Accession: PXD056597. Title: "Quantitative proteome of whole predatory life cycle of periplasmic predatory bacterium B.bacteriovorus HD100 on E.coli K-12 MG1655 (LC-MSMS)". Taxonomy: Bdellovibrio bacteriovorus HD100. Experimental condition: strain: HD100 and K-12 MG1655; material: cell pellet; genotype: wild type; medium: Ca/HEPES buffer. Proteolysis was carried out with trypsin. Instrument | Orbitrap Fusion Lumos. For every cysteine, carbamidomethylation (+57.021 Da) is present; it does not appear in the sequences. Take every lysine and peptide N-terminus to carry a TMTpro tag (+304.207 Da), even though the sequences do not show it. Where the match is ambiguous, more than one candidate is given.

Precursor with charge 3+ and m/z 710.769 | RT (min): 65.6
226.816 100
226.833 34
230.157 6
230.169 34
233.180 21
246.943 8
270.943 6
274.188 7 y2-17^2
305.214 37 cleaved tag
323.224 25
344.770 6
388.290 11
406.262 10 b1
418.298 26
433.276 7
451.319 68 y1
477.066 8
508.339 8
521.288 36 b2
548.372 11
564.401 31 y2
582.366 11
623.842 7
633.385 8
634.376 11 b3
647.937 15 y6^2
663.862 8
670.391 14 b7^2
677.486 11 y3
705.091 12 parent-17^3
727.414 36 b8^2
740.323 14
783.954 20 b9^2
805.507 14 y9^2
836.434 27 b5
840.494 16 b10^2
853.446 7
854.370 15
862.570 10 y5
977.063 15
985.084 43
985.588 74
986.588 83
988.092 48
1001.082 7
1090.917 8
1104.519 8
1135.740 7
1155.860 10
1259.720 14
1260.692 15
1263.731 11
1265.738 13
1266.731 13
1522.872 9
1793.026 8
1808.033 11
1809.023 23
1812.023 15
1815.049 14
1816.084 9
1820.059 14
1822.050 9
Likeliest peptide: TDLSDKANILK
Posterior probability: 99%
Elemental formula: C76[13C]21H167N17[15N]6O28
Theoretical neutral mass: 2129.2878 Da
Cleavages seen: 9 of 10
Observed mass: 2129.285 Da
Order taken from the database: S4-D5